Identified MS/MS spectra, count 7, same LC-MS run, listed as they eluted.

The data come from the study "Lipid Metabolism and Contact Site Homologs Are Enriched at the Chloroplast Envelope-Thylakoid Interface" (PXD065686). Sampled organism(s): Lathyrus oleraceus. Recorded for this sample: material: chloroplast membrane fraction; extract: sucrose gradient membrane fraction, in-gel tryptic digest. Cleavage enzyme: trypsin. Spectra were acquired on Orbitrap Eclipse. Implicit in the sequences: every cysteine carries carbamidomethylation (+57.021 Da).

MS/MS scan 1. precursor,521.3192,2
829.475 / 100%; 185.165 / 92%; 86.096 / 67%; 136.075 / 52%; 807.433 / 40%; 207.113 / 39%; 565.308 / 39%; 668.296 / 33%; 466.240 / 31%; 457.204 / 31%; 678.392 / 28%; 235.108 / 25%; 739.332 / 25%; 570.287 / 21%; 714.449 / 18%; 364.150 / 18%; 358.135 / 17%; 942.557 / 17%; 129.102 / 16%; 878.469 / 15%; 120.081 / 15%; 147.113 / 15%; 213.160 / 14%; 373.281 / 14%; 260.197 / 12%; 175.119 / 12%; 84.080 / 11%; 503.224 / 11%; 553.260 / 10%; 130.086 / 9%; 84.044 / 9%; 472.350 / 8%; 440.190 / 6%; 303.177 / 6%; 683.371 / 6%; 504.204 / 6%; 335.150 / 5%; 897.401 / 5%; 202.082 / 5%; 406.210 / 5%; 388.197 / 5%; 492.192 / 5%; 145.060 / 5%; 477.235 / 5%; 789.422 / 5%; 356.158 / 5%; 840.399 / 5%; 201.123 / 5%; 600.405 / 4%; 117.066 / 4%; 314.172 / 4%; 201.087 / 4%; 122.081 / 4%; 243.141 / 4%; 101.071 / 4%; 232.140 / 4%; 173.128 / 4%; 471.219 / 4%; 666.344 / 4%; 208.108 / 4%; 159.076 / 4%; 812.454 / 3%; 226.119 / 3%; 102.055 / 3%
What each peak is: 84.044 = imm. Q-17 | 84.080 = imm. K-17 | 86.096 = imm. L/I | 101.071 = imm. Q | 129.102 = y1-18 | 130.086 = y1-17 | 147.113 = y1 | 185.165 = a2 | 213.160 = b2 | 260.197 = y2 | 358.135 = int. DNQ | 373.281 = y3 | 457.204 = int. DNQV | 471.219 = int. IDNQ | 472.350 = y4 | 553.260 = b5-17 | 570.287 = b5 | 600.405 = y5 | 714.449 = y6 | 812.454 = y7-17 | 829.475 = y7 | 942.557 = y8
Putative peptide: VIDNQVILK, probability 0.99
Likely also present: SGGTAFWCR (2+, m/z 521.23): 145.060 = b2 | 175.119 = y1 | 202.082 = b3 | 335.150 = y2 | 668.296 = y4 | 739.332 = y5 | 897.401 = y7

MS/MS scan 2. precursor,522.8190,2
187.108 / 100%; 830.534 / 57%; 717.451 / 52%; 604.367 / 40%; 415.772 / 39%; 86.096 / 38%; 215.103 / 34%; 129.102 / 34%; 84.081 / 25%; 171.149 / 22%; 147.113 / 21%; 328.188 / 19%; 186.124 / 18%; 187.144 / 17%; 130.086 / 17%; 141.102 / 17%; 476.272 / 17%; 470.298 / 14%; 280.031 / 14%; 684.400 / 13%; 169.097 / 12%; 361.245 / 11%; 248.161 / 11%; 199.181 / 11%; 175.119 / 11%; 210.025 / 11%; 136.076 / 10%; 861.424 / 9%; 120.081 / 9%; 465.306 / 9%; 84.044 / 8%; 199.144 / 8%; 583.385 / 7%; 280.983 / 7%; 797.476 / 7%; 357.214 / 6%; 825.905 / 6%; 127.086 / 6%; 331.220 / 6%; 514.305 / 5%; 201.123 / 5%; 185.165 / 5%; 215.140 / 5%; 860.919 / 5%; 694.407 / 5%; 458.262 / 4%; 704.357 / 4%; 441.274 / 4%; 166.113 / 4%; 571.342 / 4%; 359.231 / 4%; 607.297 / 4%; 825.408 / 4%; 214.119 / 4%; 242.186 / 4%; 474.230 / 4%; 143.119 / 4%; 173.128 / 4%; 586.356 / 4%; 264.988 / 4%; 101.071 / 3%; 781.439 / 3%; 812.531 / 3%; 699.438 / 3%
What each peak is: 84.081 = imm. K-17 | 86.096 = imm. L/I | 129.102 = y1-18 | 130.086 = y1-17 | 147.113 = y1 | 187.108 = a2 | 187.144 = int. IT-28 | 215.103 = b2 | 215.140 = int. IT | 242.186 = int. LK | 248.161 = y2 | 328.188 = b3 | 357.214 = int. LKD | 359.231 = y6^2+ | 361.245 = y3 | 415.772 = y7^2+ | 441.274 = b4 | 458.262 = y4-18 | 465.306 = y8^2+ | 470.298 = int. LLKD | 476.272 = y4 | 514.305 = precursor-17^2+ | 586.356 = y5-18 | 604.367 = y5 | 684.400 = b6 | 699.438 = y6-18 | 717.451 = y6 | 797.476 = b7 | 812.531 = y7-18 | 830.534 = y7
Putative peptide: DVLLKDITK, probability 0.99

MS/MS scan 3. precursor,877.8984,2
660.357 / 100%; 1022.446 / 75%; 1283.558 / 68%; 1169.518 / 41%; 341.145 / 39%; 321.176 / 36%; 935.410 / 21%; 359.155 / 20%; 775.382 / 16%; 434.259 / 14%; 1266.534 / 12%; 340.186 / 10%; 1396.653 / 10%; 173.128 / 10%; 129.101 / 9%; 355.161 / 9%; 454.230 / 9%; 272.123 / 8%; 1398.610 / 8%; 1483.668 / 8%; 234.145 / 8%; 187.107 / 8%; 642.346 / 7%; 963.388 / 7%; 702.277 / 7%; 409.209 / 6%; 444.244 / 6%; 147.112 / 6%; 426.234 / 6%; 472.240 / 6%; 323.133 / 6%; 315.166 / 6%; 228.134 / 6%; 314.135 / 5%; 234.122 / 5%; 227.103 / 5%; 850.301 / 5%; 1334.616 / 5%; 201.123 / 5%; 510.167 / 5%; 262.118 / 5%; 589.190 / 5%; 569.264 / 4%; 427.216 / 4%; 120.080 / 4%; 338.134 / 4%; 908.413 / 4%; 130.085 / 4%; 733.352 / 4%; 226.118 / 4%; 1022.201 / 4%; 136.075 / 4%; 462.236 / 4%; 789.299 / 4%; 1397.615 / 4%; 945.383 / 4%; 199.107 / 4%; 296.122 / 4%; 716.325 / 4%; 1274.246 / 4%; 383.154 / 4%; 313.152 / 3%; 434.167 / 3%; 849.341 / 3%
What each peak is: 120.080 = imm. F | 129.101 = y1-18 | 130.085 = y1-17 | 147.112 = y1 | 173.128 = int. SI-28 | 187.107 = int. VS | 199.107 = int. PE-28 | 201.123 = int. SI | 227.103 = int. PE | 228.134 = int. IN | 234.122 = int. NF-28 | 234.145 = y2 | 262.118 = int. NF | 272.123 = b3 | 315.166 = int. SIN | 321.176 = y3 | 340.186 = int. PEI | 341.145 = b4-18 | 359.155 = b4 | 427.216 = int. PEIS | 434.259 = y4 | 444.244 = a5 | 454.230 = b5-18 | 462.236 = int. SINF | 472.240 = b5 | 510.167 = int. FSCD | 642.346 = y6-18 | 660.357 = y6 | 716.325 = b7-17 | 733.352 = b7 | 775.382 = y7 | 935.410 = y8 | 963.388 = b9-17 | 1022.446 = y9 | 1169.518 = y10 | 1266.534 = y11-17 | 1283.558 = y11 | 1396.653 = y12 | 1483.668 = y13
Putative peptide: GDVSINFSCDPEISSK, probability 0.99

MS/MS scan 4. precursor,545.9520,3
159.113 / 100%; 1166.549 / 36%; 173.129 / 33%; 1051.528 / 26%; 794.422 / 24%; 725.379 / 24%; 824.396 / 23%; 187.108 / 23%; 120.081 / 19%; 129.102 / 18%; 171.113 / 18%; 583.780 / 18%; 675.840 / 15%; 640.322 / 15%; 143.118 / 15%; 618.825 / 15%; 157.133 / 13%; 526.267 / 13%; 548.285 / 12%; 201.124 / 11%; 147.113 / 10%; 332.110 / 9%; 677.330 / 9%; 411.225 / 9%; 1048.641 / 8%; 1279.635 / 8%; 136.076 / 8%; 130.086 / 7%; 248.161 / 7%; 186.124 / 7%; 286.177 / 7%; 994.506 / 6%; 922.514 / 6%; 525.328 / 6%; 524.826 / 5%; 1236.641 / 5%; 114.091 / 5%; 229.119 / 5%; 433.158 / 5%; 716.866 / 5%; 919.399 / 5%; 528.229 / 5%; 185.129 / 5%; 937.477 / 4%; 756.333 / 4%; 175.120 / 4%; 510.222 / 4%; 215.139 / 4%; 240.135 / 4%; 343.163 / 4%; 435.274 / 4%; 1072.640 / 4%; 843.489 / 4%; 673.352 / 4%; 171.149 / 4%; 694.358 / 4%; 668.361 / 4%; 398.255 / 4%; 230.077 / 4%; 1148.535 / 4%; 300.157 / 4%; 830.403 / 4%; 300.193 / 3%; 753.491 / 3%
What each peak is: 120.081 = imm. F | 129.102 = y1-18 | 130.086 = y1-17 | 136.076 = imm. Y | 143.118 = int. VA-28 | 147.113 = y1 | 157.133 = int. AL-28 | 159.113 = a2 | 171.113 = int. VA | 185.129 = int. AL | 187.108 = b2 | 201.124 = int. LD-28 | 229.119 = int. LD | 230.077 = int. DGG | 248.161 = y2 | 286.177 = b3 | 300.157 = int. ALD | 343.163 = int. LDGG | 411.225 = y3 | 526.267 = y9^2+ | 548.285 = y4 | 583.780 = y10^2+ | 640.322 = y11^2+ | 675.840 = y12^2+ | 677.330 = y5 | 716.866 = y13-17^2+ | 725.379 = y13^2+ | 824.396 = y6 | 937.477 = y7 | 994.506 = y8 | 1051.528 = y9 | 1148.535 = y10-18 | 1166.549 = y10 | 1279.635 = y11
Putative peptide: SVVALDGGLFEHYTK, probability 0.99

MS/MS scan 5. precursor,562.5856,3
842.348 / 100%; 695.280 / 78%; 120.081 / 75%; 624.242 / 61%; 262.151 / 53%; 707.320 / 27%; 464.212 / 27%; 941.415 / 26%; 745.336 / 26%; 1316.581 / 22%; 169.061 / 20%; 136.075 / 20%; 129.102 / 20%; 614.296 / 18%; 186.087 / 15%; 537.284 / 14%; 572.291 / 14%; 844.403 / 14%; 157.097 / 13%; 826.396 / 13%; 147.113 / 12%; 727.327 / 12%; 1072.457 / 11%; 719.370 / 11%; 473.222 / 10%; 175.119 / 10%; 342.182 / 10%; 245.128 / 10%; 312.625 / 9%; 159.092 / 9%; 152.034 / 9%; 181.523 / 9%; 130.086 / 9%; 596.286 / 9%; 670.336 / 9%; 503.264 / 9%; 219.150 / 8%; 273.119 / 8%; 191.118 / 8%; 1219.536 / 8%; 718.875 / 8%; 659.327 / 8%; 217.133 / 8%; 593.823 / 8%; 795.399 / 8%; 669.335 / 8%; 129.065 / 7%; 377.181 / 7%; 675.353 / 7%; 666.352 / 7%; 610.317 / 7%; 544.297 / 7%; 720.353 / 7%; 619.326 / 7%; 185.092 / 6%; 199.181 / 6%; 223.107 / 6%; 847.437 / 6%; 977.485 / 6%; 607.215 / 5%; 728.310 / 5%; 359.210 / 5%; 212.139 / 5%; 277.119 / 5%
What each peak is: 120.081 = imm. F | 157.097 = int. SP-28 | 169.061 = b2-17 | 175.119 = y1 | 185.092 = int. SP | 186.087 = b2 | 245.128 = a3 | 262.151 = y2 | 273.119 = b3 | 312.625 = y5^2+ | 342.182 = int. PPF | 377.181 = y3 | 464.212 = y4 | 473.222 = int. PPFM | 572.291 = int. PPFMV | 596.286 = b6-18 | 607.215 = y5-17 | 614.296 = b6 | 624.242 = y5 | 695.280 = y6 | 707.320 = y12^2+ | 727.327 = b7-18 | 728.310 = b7-17 | 745.336 = b7 | 826.396 = b8-18 | 842.348 = y7 | 844.403 = b8 | 941.415 = y8 | 1072.457 = y9 | 1219.536 = y10 | 1316.581 = y11
Putative peptide: GQSPPFMVFACSDSR, probability 0.99

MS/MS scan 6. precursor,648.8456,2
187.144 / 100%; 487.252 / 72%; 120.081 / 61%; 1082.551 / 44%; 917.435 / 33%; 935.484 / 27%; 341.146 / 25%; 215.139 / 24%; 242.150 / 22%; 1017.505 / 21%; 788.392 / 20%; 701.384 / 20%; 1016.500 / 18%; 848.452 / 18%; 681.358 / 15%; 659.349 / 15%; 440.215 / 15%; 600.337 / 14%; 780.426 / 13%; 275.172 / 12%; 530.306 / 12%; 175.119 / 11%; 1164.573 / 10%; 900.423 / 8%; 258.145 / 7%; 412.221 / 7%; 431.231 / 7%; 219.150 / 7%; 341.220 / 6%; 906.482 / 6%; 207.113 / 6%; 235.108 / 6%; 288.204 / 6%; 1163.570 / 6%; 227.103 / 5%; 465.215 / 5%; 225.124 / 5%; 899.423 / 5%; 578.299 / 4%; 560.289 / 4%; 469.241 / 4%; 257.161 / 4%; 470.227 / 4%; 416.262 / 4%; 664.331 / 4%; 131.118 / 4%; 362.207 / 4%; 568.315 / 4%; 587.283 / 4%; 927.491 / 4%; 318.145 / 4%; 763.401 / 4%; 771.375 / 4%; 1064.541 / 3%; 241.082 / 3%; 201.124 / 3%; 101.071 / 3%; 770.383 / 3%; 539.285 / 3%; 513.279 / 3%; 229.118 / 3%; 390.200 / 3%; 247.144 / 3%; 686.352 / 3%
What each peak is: 101.071 = imm. Q | 120.081 = imm. F | 187.144 = a2 | 207.113 = int. FS-28 | 215.139 = b2 | 235.108 = int. FS | 257.161 = y2-18 | 258.145 = y2-17 | 275.172 = y2 | 341.146 = int. PDQ | 362.207 = b3 | 390.200 = y3 | 431.231 = b4-18 | 469.241 = y4-18 | 470.227 = y4-17 | 487.252 = y4 | 578.299 = b5-18 | 600.337 = y5 | 701.384 = y6 | 848.452 = y7 | 935.484 = y8 | 1064.541 = y9-18 | 1082.551 = y9
Putative peptide: TIFSFTLPDQK, probability 0.99

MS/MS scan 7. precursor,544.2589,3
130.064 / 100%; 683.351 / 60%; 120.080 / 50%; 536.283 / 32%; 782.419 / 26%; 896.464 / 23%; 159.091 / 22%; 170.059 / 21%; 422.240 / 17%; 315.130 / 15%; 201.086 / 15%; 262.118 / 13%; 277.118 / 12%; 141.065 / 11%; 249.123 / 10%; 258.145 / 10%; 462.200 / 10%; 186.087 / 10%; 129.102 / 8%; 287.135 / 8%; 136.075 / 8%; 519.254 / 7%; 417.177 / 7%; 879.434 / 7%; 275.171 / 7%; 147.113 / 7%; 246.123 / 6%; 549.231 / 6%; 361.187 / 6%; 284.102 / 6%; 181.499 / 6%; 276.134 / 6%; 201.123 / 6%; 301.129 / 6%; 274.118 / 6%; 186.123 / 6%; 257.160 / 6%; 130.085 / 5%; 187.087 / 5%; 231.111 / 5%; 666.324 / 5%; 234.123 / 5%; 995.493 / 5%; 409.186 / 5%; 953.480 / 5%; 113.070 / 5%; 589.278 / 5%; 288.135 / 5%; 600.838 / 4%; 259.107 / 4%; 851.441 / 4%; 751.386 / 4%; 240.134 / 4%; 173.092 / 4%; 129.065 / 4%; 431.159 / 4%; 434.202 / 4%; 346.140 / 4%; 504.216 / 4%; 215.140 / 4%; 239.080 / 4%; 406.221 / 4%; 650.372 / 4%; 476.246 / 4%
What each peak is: 120.080 = imm. F | 129.065 = int. GA | 129.102 = y1-18 | 130.085 = y1-17 | 147.113 = y1 | 159.091 = imm. W | 173.092 = int. AE-28 | 186.087 = b3 | 201.086 = int. AE | 234.123 = int. FN-28 | 246.123 = int. SW-28 | 249.123 = int. EF-28 | 257.160 = y2-18 | 258.145 = y2-17 | 259.107 = int. EF-18 | 262.118 = int. FN | 274.118 = int. SW | 275.171 = y2 | 276.134 = int. FQ | 277.118 = int. EF | 287.135 = a4 | 301.129 = int. WN | 315.130 = b4 | 361.187 = int. NVF | 409.186 = int. FNF | 422.240 = y3 | 434.202 = a5 | 462.200 = b5 | 519.254 = y4-17 | 536.283 = y4 | 549.231 = b6 | 666.324 = y5-17 | 683.351 = y5 | 782.419 = y6 | 879.434 = y7-17 | 896.464 = y7
Putative peptide: GGAEFSWNVFNFQK, probability 0.99